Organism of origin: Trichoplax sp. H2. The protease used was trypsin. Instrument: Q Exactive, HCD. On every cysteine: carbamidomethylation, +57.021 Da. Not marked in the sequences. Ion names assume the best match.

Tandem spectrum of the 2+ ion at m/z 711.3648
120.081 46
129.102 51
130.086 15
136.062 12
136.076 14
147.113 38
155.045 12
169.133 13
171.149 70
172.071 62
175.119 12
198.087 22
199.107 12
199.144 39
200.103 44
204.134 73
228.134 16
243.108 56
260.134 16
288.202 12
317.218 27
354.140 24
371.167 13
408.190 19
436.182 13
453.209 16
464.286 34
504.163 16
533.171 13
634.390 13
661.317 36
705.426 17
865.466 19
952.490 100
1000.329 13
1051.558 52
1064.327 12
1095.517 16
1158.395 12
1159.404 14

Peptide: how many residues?
Residues: 14.

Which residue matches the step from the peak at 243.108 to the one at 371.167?
The two peaks differ by 128.059; this matches glutamine (Q), residue mass 128.059.

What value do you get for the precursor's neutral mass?
1420.715 Da = 2 × (m/z − 1.00728).

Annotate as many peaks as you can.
{"y1": 147.113, "y2": 204.134, "y3": 317.218, "y4": 464.286, "y6": 634.390, "y7": 705.426, "y8": 865.466, "y9": 952.490, "y10": 1051.558, "b2": 172.071, "b3": 243.108, "b4": 371.167, "y1-H2O": 129.102, "y1-NH3": 130.086, "b2-NH3": 155.045, "b4-NH3": 354.140, "b5-NH3": 453.209, "int AQ": 200.103, "int QV": 228.134, "immonium F": 120.081}

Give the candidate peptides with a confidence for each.
GNAQVSCAGLFIGK 99%